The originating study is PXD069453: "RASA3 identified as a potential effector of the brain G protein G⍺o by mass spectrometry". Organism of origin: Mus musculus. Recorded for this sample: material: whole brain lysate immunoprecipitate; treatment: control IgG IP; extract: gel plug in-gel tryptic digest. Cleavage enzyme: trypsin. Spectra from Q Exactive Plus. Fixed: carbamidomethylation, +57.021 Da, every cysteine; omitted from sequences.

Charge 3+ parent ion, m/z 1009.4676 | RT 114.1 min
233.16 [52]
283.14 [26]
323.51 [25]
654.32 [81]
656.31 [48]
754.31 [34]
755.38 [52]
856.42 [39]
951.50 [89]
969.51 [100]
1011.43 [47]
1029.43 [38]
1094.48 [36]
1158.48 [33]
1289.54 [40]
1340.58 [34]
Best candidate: FLSNGHVTIPGQQDKDMFQETMEAM(+15.99)R [0.45] / FLSNGHVTIPGQQDKDMFQETM(+15.99)EAMR [0.45]
Organism: Mus musculus
Observed mass: 3025.381 Da
Explained peaks for the first candidate:
a2: 233.16
int(PGQ): 283.14
int(PGQQDK): 654.32
b6: 656.31
y6: 754.31
b7: 755.38
b8: 856.42
b9-H2O: 951.50
b9: 969.51
y8: 1011.43
y17++: 1029.43
y9-CH4SO: 1094.48
y9: 1158.48
y10: 1289.54